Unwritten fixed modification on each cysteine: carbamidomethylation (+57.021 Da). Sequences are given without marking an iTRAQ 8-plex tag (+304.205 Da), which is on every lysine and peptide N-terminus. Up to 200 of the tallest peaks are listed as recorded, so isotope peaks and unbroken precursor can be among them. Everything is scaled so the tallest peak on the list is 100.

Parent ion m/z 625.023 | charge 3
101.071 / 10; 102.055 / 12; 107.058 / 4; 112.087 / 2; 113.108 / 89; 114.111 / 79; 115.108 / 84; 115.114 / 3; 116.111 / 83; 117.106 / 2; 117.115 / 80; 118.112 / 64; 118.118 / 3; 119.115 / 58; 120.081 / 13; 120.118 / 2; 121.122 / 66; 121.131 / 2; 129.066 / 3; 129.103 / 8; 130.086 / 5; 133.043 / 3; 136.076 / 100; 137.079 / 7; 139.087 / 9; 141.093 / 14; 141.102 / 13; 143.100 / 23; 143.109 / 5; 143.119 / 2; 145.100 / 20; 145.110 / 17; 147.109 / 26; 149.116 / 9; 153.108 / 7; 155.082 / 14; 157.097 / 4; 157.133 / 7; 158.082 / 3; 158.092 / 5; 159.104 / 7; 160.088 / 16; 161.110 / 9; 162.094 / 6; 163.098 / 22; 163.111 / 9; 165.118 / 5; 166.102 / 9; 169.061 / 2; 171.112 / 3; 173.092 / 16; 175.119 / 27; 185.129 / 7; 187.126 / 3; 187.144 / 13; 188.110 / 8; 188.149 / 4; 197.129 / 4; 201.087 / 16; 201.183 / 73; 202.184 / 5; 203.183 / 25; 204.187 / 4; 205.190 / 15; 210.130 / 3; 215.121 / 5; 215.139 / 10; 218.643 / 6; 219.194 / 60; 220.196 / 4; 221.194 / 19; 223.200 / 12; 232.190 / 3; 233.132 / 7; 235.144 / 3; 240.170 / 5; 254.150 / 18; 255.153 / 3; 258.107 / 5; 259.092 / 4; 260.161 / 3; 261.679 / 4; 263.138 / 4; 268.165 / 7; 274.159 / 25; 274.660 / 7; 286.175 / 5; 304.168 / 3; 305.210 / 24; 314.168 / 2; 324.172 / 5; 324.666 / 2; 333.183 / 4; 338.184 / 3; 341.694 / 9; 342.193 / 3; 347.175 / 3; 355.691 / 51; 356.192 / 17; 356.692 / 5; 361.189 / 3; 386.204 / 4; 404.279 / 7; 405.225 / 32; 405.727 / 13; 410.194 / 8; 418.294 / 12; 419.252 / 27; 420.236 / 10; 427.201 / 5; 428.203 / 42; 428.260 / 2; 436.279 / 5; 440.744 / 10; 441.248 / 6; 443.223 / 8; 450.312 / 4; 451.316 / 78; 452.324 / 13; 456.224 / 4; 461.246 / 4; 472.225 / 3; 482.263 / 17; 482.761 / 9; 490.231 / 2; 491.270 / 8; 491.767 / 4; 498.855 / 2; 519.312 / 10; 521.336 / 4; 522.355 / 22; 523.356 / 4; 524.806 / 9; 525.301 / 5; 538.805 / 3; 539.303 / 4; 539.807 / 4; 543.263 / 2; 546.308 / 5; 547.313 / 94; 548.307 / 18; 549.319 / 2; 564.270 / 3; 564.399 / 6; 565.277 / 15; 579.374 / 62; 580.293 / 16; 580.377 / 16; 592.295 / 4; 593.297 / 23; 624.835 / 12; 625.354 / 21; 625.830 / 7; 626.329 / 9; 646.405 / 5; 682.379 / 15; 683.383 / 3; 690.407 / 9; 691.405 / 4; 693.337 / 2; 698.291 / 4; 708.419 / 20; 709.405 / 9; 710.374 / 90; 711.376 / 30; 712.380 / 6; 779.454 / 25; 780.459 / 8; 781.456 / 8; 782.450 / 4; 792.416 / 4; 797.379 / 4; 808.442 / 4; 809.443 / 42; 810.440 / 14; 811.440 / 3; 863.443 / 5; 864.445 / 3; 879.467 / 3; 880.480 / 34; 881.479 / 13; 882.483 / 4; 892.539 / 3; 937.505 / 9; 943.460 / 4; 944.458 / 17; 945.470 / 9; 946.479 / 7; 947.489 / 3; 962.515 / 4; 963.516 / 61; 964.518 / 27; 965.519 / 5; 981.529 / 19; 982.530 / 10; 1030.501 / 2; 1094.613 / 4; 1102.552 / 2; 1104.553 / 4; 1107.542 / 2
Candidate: NQYVATLAEGAK 0.99
Formula: C69[13C]14H137N21[15N]2O25
Calculated mass: 1872.0566 Da
Intensity explained: 53%
Bond coverage: 11 of 11
Source protein: DNA-directed RNA polymerase subunit alpha (rpoA, B0JY38)
Location: 124-135
Organism: Microcystis aeruginosa
Stretches of unproven order: none
Interpreted peaks:
- 451.316: y1
- 522.355: y2
- 261.679: y2++
- 579.374: y3
- 708.419: y4
- 779.454: y5
- 892.539: y6
- 419.252: b1
- 547.313: b2
- 710.374: b3
- 809.443: b4
- 880.480: b5
- 981.529: b6
- 1094.613: b7
- 690.407: y4-H2O
- 792.416: b4-NH3
- 963.516: b6-H2O
- 519.312: a2
- 682.379: a3
- 258.107: AEG internal
- 268.165: ATL-H2O internal
- 286.175: ATL internal
- 314.168: LAE internal
- 101.071: imm. Q
- 102.055: imm. E
- 136.076: imm. Y
- 305.210: cleaved tag
- 113.108: reporter
- 114.111: reporter
- 115.108: reporter
- 115.114: reporter
- 116.111: reporter
- 117.106: reporter
- 117.115: reporter
- 118.112: reporter
- 118.118: reporter
- 119.115: reporter
- 120.118: reporter
- 121.122: reporter
- 137.079: imm. Y isotope
- 523.356: y2 isotope
- 580.377: y3 isotope
- 683.383: a3 isotope
- 691.405: y4-H2O isotope
- 711.376: b3 isotope
- 712.380: b3 2nd isotope
- 780.459: y5 isotope
- 810.440: b4 isotope
- 811.440: b4 2nd isotope
- 881.479: b5 isotope
- 882.483: b5 2nd isotope
- 964.518: b6-H2O isotope
- 965.519: b6-H2O 2nd isotope
- 982.530: b6 isotope

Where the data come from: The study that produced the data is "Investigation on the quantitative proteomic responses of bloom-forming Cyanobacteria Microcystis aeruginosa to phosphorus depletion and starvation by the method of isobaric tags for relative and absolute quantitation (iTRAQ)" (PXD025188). The sample under study is from Microcystis aeruginosa. Sample details: strain: FACHB-905; material: cells; medium: BG-11 with varied phosphorus; time: 7 days; mixed conditions: phosphorus 5.4 mg/L (2 replicates), 0.054 mg/L (3 replicates), 0 mg/L (3 replicates); fraction: SCX fraction 6. Enzyme used for proteolysis: trypsin. Acquired on Q Exactive HF with HCD.